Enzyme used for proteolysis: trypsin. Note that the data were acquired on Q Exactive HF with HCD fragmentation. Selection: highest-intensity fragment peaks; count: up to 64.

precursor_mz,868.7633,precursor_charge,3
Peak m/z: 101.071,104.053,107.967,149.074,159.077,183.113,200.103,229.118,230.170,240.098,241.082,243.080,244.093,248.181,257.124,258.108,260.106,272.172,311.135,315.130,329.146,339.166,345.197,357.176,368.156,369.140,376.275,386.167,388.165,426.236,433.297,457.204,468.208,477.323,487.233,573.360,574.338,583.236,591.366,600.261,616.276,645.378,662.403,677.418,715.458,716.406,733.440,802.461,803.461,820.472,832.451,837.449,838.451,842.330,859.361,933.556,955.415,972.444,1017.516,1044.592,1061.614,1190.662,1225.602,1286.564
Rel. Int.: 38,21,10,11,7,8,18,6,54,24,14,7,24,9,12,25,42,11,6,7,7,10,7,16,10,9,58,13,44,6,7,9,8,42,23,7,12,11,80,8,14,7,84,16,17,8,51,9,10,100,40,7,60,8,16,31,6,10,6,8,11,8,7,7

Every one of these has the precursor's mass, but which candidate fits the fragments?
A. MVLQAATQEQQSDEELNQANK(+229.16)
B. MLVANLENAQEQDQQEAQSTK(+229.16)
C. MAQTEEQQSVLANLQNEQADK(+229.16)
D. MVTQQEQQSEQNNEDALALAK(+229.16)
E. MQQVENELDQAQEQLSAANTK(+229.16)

Answer: E
b and y ion matches: 2 for A, 2 for B, 1 for C, 1 for D and 16 for E.

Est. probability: 0.99
Fragment annotation:
101.071  immonium Q
104.053  immonium M
159.077  internal SA
200.103  internal QA
229.118  internal VE
230.170  cleaved tag
240.098  internal QE-H2O
243.080  b2-NH3
244.093  internal EN
257.124  internal QQ
258.108  internal QE
260.106  b2
311.135  internal AQE-H2O
315.130  internal DQA
329.146  internal AQE
339.166  internal QVE-H2O
357.176  internal QVE
368.156  internal QEQ-H2O
376.275  y1
386.167  internal QEQ
388.165  b3
457.204  internal QAQE
477.323  y2
487.233  b4
573.360  y3-H2O
574.338  y3-NH3
591.366  y3
616.276  b5
645.378  y4-NH3
662.403  y4
733.440  y5
802.461  y6-H2O
820.472  y6
842.330  b7-NH3
859.361  b7
933.556  y7
955.415  b8-NH3
972.444  b8
1044.592  y8-NH3
1061.614  y8
1190.662  y9
1286.564  b11